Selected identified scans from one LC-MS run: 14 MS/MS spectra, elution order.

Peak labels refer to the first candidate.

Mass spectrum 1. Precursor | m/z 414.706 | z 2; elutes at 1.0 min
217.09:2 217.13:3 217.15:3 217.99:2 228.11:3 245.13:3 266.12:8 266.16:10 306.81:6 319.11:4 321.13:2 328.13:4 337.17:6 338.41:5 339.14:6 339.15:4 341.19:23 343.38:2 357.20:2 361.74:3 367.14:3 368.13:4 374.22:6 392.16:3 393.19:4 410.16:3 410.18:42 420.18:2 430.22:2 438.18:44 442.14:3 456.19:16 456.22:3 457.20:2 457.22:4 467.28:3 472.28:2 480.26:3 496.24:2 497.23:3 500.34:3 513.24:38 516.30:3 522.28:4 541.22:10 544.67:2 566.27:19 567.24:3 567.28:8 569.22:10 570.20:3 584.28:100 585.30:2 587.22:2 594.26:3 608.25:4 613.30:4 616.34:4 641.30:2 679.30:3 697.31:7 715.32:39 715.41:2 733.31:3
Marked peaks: a(2) (217.13); b(2) (245.13); y(3) (341.19); internal GDGH (367.14); y(4) (456.22); y(5) (513.24); y(6)-H2O (566.27); y(6)-NH3 (567.24); y(6) (584.28); y(7)-H2O (697.31); y(7) (715.32)
Best hit: LMAGDGHK
ID confidence: very strong
PTMs: none | Taxon: Brucella abortus

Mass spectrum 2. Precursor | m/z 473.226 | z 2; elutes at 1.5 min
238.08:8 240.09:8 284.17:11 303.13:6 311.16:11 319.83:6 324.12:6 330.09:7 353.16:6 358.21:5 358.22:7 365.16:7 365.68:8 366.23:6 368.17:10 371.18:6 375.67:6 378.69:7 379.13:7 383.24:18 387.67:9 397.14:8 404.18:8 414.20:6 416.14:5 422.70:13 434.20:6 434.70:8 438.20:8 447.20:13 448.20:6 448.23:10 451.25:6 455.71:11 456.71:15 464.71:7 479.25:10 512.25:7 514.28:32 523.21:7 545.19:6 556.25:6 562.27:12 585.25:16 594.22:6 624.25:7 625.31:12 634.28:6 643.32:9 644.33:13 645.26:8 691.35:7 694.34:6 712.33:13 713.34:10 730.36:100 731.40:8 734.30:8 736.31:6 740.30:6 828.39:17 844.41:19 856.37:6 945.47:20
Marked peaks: y(2) (284.17); b(3) (303.13); y(6)(2+) (365.68); internal MVH (368.17); y(3) (383.24); y(7)(2+) (422.70); precursor-NH3(2+) (464.71); y(4) (514.28); y(5)-H2O (625.31); y(5) (643.32); b(6)-NH3 (645.26); y(6) (730.36); y(7) (844.41)
Best hit: TNSEMVHK
ID confidence: very strong
PTMs: none | Taxon: Brucella abortus

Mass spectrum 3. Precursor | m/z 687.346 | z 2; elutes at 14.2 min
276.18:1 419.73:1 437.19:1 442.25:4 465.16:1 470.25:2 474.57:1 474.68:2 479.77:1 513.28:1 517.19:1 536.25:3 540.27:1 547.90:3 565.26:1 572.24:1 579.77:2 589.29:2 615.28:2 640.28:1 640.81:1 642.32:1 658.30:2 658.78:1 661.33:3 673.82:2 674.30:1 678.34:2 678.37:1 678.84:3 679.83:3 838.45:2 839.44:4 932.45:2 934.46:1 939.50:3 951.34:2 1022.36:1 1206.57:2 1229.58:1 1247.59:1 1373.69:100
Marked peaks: b(8)(2+) (419.73); b(9)(2+) (470.25); b(5) (513.28); y(5) (536.25); precursor-H2O(2+) (678.34); precursor-NH3(2+) (678.84); b(8) (838.45); b(9) (939.50); precursor (1373.69)
Best hit: RIGDAPVETC[+57.0215]AGK
ID confidence: strong
PTMs: carbamidomethylation on C10 | Taxon: Brucella abortus

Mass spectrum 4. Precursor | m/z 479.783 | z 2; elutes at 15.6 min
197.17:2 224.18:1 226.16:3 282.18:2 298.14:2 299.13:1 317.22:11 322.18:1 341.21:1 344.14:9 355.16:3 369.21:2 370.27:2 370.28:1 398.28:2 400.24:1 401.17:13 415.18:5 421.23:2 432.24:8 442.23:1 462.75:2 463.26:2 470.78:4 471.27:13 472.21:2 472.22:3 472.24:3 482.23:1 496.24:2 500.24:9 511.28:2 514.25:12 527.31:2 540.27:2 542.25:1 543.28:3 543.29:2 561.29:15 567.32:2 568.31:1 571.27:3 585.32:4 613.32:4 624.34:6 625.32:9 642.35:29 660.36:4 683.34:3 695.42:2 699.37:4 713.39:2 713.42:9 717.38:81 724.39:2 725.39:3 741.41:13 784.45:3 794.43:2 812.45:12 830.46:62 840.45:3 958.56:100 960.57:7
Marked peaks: b(3)-NH3 (282.18); y(3) (317.22); internal VED (344.14); b(4) (398.28); internal GVED (401.17); internal EDVA (415.18); y(4) (432.24); precursor-H2O(2+) (470.78); precursor-NH3(2+) (471.27); y(5)-H2O (543.28); y(5) (561.29); b(6)-H2O (624.34); b(6)-NH3 (625.32); b(6) (642.35); y(6) (660.36); y(7)-H2O (699.37); a(7) (713.42); y(7) (717.38); b(7)-NH3 (724.39); b(7) (741.41); a(8) (784.45); b(8)-H2O (794.43); b(8) (812.45); y(8) (830.46); precursor (958.56)
Best hit: KLGVEDVAK
ID confidence: very strong
PTMs: none | Taxon: Brucella abortus

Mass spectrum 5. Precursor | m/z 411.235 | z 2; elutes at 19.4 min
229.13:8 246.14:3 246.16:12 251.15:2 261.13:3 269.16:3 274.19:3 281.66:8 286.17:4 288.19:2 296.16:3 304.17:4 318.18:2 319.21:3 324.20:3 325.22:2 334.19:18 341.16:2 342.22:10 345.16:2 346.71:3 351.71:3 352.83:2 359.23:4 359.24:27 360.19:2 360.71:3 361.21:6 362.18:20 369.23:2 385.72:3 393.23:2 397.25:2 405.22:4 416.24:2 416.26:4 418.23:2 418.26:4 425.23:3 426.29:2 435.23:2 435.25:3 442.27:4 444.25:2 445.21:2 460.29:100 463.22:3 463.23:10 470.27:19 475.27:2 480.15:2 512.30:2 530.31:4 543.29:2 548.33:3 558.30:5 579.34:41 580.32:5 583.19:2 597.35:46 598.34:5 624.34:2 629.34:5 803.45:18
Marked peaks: y(2)-NH3 (229.13); y(2) (246.16); internal LH (251.15); a(3) (334.19); y(3)-NH3 (342.22); y(6)-H2O(2+) (346.71); y(3) (359.24); b(3) (362.18); y(4)-H2O (442.27); y(4) (460.29); b(4) (463.23); b(5)-H2O (558.30); y(5)-H2O (579.34); y(5)-NH3 (580.32); y(5) (597.35); b(6)-H2O (629.34)
Best hit: [-17.0265]-QLHTLAR
ID confidence: very strong
PTMs: cyclisation to pyroglutamate on the N-terminus | Taxon: Brucella abortus

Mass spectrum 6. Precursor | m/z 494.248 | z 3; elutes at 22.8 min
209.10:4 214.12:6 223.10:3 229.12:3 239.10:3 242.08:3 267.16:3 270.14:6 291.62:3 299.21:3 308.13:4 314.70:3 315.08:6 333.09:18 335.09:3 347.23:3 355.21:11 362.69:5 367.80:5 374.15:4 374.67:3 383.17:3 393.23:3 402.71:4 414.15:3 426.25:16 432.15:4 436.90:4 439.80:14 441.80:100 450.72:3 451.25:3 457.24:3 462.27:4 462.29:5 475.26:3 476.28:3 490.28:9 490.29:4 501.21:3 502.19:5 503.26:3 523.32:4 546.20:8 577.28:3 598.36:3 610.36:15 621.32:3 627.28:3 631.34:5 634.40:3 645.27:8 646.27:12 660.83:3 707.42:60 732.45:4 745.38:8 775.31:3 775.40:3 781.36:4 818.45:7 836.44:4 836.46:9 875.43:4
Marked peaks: b(3)-H2O (315.08); b(3) (333.09); y(3) (355.21); internal ALAH (393.23); b(4)-H2O (414.15); y(4) (426.25); b(4) (432.15); y(12)(3+) (436.90); internal PALAH (490.28); b(5) (546.20); y(6) (610.36); b(6) (645.27); y(7) (707.42); y(8)-H2O (818.45); y(8) (836.46)
Best hit: DGC[+57.0215]VNVEPALAHAK
ID confidence: very strong
PTMs: carbamidomethylation on C3 | Taxon: Brucella abortus

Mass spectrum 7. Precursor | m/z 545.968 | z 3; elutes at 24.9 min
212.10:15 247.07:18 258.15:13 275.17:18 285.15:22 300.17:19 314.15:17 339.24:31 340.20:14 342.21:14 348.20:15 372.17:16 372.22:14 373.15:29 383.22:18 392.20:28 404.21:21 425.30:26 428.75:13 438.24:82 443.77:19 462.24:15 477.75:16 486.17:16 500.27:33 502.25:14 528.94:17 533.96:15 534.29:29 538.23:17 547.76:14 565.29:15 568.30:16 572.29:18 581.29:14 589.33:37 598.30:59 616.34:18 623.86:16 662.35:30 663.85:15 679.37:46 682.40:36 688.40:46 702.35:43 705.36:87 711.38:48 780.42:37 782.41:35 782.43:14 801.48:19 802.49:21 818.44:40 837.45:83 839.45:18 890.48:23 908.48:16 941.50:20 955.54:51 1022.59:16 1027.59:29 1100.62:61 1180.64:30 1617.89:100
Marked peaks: y(2)-NH3 (258.15); y(2) (275.17); y(5)(2+) (340.20); b(3)-H2O (372.17); b(3)-NH3 (373.15); y(3) (438.24); b(4)-H2O (500.27); y(4)-NH3 (534.29); internal PLAGTQ (568.30); b(5)-NH3 (598.30); y(11)(2+) (623.86); y(5)-NH3 (662.35); y(5) (679.37); b(6)-NH3 (711.38); y(6) (780.42); b(7)-NH3 (782.41); precursor(2+) (818.44); y(7) (837.45); b(8)-NH3 (839.45); y(8)-H2O (890.48); y(8) (908.48); y(10)-H2O (1100.62); b(11)-H2O (1180.64)
Best hit: QFNKPLAGTQLYQK
ID confidence: very strong
PTMs: none | Taxon: Brucella abortus

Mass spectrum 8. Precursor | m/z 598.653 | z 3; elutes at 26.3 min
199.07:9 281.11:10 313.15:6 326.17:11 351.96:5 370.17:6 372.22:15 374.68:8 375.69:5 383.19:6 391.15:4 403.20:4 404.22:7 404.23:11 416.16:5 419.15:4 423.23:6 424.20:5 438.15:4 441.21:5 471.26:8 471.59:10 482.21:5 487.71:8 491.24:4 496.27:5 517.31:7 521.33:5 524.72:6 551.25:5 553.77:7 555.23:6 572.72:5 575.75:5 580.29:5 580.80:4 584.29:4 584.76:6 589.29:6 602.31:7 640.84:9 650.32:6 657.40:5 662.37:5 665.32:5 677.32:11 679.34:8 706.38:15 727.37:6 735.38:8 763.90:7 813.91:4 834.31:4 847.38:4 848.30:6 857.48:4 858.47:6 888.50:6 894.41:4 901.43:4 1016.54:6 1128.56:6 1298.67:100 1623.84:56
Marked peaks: internal LPD (326.17); internal PGQS (370.17); y(4) (372.22); b(4) (383.19); internal PGQSA (441.21); b(5) (496.27); y(14)-H2O(2+) (640.84); y(15)(2+) (706.38); y(16)(2+) (763.90); y(9) (858.47); y(11) (1016.54); y(14) (1298.67); y(17) (1623.84)
Best hit: GLPDIPGQSAADATKPAGK
ID confidence: strong
PTMs: none | Taxon: Brucella abortus

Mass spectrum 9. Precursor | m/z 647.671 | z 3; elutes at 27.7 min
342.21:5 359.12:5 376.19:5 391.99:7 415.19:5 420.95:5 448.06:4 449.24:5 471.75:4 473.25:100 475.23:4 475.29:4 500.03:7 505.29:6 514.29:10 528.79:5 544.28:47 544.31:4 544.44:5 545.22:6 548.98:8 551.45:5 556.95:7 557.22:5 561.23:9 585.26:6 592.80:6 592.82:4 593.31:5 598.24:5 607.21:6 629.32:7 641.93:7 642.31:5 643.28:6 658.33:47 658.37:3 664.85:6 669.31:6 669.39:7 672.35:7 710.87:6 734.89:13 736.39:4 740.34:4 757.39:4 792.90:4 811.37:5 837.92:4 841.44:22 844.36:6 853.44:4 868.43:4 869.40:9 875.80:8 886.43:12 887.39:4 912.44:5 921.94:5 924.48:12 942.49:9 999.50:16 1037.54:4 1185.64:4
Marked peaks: internal IEV (342.21); internal GEGD (359.12); y(4) (376.19); b(10)(2+) (471.75); y(5) (473.25); y(6) (544.28); b(12)(2+) (592.82); y(7) (658.33); b(7) (669.39); b(15)(2+) (734.89); y(8) (757.39); b(9) (841.44); y(9)-H2O (868.43); y(9)-NH3 (869.40); y(9) (886.43); b(10)-H2O (924.48); b(10) (942.49); y(10) (999.50)
Best hit: ALIGKGEGDTIEVNAPGGSR
ID confidence: strong
PTMs: none | Taxon: Brucella abortus

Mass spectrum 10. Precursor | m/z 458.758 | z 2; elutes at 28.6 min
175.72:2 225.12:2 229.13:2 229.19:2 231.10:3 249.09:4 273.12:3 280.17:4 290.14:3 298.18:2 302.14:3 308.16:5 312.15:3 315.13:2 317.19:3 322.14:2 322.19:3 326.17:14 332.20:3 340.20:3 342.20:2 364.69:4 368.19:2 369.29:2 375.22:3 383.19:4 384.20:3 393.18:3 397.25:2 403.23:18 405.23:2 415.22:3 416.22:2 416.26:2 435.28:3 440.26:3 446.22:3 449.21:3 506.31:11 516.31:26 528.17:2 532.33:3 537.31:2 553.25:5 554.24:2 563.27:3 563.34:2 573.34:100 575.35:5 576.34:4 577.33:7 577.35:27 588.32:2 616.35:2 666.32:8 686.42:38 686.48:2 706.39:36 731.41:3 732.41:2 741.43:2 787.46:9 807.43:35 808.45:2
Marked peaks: b(2) (231.10); y(2)-NH3 (273.12); b(3)-H2O (326.17); internal LID (342.20); b(4)-H2O (383.19); y(3) (403.23); y(4) (516.31); y(5) (573.34); y(6) (686.42); y(7) (787.46)
Best hit: ETLGLIDR
ID confidence: very strong
PTMs: none | Taxon: Brucella abortus

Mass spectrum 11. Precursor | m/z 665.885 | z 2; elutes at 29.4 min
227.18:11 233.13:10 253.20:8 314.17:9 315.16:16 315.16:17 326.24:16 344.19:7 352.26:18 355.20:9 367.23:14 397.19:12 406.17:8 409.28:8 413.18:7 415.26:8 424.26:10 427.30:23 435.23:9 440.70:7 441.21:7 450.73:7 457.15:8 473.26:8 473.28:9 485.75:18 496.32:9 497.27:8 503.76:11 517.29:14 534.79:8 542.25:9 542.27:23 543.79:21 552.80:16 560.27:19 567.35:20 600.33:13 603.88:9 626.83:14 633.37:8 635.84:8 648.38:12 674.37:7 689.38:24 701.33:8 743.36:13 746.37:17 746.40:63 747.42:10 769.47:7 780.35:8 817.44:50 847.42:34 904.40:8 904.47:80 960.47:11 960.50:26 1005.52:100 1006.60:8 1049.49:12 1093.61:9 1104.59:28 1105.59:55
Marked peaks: b(2) (227.18); y(3)-H2O (315.16); b(3) (326.24); b(4)-H2O (409.28); b(4) (427.30); b(5)-H2O (496.32); y(12)-H2O(2+) (543.79); y(12)(2+) (552.80); b(6)-H2O (567.35); y(13)-H2O(2+) (600.33); y(7) (689.38); y(8) (746.40); y(9) (817.44); y(10) (904.47); y(11) (1005.52); y(12) (1104.59)
Best hit: LIVTSAGGSVIEGK
ID confidence: strong
PTMs: none | Taxon: Brucella abortus

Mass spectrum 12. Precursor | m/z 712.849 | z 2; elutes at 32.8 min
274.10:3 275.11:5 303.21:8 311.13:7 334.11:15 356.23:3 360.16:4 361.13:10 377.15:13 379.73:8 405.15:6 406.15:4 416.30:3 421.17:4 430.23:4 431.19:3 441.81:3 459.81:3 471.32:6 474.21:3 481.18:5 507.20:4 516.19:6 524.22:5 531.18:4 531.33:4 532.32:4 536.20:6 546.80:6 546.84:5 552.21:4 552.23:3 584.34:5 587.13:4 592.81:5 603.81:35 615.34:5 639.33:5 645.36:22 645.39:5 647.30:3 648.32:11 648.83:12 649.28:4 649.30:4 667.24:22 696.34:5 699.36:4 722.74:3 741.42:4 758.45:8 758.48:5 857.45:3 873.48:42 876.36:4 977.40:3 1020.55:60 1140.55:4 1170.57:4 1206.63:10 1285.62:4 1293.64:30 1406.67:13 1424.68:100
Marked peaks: internal SDA (274.10); y(2) (303.21); b(3) (334.11); a(4) (377.15); y(6)(2+) (379.73); b(4) (405.15); y(3) (416.30); internal SDAF (421.17); a(5) (524.22); y(4) (531.33); b(5) (552.21); y(10)(2+) (603.81); y(5) (645.36); b(6) (667.24); y(6)-NH3 (741.42); y(6) (758.45); y(7) (873.48); b(8)-H2O (876.36); y(8) (1020.55); y(10) (1206.63); y(11) (1293.64); precursor (1424.68)
Best hit: MSDAFDINDLKR
ID confidence: very strong
PTMs: none | Taxon: Brucella abortus

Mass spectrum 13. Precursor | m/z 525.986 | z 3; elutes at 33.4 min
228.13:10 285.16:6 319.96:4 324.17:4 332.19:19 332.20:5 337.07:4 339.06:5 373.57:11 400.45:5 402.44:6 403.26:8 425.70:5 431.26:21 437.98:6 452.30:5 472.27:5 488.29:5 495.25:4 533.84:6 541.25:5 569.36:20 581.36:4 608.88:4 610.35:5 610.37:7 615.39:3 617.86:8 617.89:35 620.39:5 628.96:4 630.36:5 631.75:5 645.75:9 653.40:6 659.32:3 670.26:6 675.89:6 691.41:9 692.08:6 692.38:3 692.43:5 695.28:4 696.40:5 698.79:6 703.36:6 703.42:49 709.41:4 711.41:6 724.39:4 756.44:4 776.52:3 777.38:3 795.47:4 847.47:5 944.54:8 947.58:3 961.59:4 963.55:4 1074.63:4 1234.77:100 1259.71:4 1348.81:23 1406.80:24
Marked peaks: b(3) (228.13); internal LGN (285.16); b(4)-H2O (324.17); y(4) (332.19); y(5) (431.26); internal RPVV (452.30); b(10)-H2O(2+) (472.27); y(11)(2+) (533.84); y(12)(2+) (569.36); y(7) (615.39); y(13)(2+) (617.89); internal PARPVV (620.39); y(15)(2+) (703.42); b(10)-NH3 (944.54); y(13) (1234.77); y(14) (1348.81)
Best hit: GLGNPARPVVAIVGGAK
ID confidence: very strong
PTMs: none | Taxon: Brucella abortus

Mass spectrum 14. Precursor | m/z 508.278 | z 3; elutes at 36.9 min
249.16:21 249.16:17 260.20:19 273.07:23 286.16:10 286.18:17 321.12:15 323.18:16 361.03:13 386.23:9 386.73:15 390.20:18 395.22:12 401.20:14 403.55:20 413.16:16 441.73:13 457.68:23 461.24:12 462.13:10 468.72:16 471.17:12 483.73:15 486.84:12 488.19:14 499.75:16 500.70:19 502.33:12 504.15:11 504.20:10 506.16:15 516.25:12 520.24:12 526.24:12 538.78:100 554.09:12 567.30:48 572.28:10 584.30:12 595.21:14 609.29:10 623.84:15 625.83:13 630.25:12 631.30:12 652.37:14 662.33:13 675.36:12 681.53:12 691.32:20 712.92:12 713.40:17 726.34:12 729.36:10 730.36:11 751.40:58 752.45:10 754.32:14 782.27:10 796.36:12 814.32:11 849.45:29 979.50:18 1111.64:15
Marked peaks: a(2) (249.16); y(9)(2+) (538.78); y(10)(2+) (567.30); y(11)(2+) (623.84); y(6) (751.40); y(8) (979.50)
Best hit: YILGPEVAEFEKK
ID confidence: strong
PTMs: none | Taxon: Brucella abortus

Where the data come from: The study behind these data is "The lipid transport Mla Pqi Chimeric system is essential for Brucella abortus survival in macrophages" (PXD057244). The biological source of the sample is Brucella abortus. Sample details: material: cell lysate; extract: Strep-tag affinity pull-down of MpcA (MagStrep XT beads). Proteins were cut into peptides with trypsin. Note that the instrument was timsTOF Pro.